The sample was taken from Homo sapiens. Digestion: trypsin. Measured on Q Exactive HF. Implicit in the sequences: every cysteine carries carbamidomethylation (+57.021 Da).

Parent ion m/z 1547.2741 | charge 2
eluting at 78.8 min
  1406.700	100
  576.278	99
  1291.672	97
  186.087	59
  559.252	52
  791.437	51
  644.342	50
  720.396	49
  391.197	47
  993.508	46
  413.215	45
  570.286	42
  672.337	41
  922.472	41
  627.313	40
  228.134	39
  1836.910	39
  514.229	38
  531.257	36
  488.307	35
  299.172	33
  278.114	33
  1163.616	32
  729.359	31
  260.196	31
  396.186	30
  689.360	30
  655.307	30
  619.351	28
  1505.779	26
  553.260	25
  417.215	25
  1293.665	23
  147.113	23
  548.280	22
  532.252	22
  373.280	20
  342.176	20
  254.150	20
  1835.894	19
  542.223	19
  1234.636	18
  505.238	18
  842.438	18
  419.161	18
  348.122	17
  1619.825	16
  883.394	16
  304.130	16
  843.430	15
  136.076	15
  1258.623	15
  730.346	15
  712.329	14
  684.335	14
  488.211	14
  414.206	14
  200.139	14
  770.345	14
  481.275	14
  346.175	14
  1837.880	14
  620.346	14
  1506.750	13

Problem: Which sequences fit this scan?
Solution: ANLNYIGLDGNIGCLVN(+0.98)GAGLAMATMDIIK
Reliability: 0.99

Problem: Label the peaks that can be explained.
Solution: 136.076 imm Y | 147.113 y1 | 186.087 b2 | 200.139 int. NL-CO | 228.134 int. NL | 260.196 y2 | 278.114 int. NY | 299.172 b3 | 304.130 int. MAT | 342.176 int. NLN | 348.122 int. TMD | 373.280 y3 | 391.197 int. LNY | 396.186 b4-NH3 | 413.215 b4 | 419.161 int. ATMD | 488.307 y4 | 505.238 int. NLNY | 548.280 a5 | 559.252 b5-NH3 | 576.278 b5 | 619.351 y5 | 672.337 b6-NH3 | 689.360 b6 | 720.396 y6 | 729.359 b7-NH3 | 791.437 y7 | 842.438 b8-NH3 | 922.472 y8 | 993.508 y9 | 1163.616 y11 | 1291.672 y13 | 1406.700 y14 | 1505.779 y15 | 1835.894 y18 | 1836.910 y18 isotope

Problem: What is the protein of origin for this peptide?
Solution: Succinate--CoA ligase [ADP-forming] subunit beta, mitochondrial (SUCLA2, Q9P2R7), residues 307 to 336.

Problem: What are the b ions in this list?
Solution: b2, b3, b4, b5 and b6.